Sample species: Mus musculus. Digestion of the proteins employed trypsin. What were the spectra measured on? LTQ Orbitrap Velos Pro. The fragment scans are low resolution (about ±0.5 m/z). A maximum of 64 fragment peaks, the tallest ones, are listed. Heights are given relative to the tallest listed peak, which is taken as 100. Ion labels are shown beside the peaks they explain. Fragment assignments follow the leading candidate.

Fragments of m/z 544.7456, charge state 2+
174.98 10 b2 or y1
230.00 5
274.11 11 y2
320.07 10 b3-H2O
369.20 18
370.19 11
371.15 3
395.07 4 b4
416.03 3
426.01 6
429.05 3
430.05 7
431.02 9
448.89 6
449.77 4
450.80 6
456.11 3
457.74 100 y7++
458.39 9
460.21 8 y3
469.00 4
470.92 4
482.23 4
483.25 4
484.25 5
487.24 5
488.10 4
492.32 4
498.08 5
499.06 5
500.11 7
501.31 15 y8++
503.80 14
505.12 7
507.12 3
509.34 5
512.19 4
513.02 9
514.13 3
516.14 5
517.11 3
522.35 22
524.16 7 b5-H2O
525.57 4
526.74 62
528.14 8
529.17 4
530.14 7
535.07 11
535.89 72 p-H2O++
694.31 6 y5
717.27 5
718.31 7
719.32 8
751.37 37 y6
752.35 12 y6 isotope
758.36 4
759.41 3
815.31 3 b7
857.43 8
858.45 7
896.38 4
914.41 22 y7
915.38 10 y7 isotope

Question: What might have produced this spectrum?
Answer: SSYGM[Oxidation]SWVR
Certainty: 0.99
Not ruled out: none in contention

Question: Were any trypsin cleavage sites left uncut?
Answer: Zero missed sites.

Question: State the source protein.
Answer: ScFv B8E5 protein (scFv B8E5, Q6KB05), residues 30 to 38 (not unique: other genes encoding it, 41).

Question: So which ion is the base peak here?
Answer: m/z 457.74 is y7++: the last 7 residues (YGMSWVR), charge 2+.